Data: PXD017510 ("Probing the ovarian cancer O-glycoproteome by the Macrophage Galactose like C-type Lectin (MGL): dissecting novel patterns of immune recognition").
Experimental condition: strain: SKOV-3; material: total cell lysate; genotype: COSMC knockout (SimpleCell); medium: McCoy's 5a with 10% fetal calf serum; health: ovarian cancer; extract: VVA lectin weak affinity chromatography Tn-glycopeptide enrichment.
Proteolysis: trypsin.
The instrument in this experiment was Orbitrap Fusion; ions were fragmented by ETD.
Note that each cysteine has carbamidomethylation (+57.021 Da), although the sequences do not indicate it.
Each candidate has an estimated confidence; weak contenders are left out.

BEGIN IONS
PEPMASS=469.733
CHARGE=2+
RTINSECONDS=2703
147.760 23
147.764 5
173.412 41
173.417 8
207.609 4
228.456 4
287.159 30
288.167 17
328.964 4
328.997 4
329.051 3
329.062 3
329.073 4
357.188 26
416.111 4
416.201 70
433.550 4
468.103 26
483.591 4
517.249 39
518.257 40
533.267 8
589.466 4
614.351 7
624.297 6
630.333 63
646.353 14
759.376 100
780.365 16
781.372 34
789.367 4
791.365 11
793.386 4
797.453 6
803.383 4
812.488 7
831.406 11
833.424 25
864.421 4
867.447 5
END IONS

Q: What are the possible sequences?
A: YEITEQR
Certainty: confident
Lower-ranked matches: none

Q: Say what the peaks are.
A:
- z6, 759.376
- z3, 416.201
- z5, 630.333
- z4+H, 518.257
- z4, 517.249
- c6, 781.372
- z2, 287.159
- z2+H, 288.167
- c6-H, 780.365
- y5, 646.353
- y4, 533.267

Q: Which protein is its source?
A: Large ribosomal subunit protein eL6 (RPL6, Q02878), residues 240 to 246.

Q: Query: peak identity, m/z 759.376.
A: What appears at m/z 759.376 is z6, namely the last 6 residues (EITEQR), charge 1+.